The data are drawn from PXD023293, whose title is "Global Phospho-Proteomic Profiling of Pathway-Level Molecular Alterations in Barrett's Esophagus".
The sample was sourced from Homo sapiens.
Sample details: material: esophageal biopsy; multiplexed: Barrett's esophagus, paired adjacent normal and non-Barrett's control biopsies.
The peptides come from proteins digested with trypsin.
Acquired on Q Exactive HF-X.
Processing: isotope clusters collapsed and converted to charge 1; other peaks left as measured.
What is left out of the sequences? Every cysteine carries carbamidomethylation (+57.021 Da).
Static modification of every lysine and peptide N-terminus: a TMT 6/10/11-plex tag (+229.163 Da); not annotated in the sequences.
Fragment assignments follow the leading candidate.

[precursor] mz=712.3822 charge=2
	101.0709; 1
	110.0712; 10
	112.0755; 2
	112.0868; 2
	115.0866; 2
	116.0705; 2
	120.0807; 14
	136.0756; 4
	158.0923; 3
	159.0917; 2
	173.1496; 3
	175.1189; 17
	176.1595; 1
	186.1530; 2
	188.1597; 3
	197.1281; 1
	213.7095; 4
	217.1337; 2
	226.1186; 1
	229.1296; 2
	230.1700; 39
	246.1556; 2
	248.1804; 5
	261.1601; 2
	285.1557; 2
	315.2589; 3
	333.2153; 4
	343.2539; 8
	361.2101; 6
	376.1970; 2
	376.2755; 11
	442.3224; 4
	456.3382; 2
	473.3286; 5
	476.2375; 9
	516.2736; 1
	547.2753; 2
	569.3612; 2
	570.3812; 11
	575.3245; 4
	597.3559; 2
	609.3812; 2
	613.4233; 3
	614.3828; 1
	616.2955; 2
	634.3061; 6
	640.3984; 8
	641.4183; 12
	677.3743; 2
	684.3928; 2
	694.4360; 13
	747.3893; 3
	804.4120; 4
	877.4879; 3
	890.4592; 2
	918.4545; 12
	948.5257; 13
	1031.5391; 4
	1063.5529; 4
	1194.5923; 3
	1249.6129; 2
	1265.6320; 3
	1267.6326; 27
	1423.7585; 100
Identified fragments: imm(R-NH3) = 112.0868; imm(F) = 120.0807; y1-NH3 = 158.0923; y1 = 175.1189; y2-NH3 = 229.1296; cleaved tag = 230.1700; y2 = 246.1556; internal LGN = 285.1557; a1 = 333.2153; b1 = 361.2101; y3-NH3 = 376.1970; b2 = 476.2375; b3 = 547.2753; b4-H2O = 616.2955; b4 = 634.3061; y6 = 677.3743; b5 = 747.3893; b6 = 804.4120; y8 = 877.4879; a7 = 890.4592; b7 = 918.4545; y9 = 948.5257; b8 = 1031.5391; y10 = 1063.5529; p = 1423.7585
Best candidate: MDASLGNLFAR (0.99)
Elemental formula: C59[13C]4H103N16[15N]O18S; Calculated mass: 1422.7492 Da; Mass error: +0.4 ppm; Intensity explained: 59%; Cleavages seen: 10 of 10; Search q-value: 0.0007; Protein: Protein FAM3C (FAM3C, Q92520); Protein positions: 31-41; Taxon: Homo sapiens; Precursor neutral mass: 1422.750 Da; Order taken from the database: none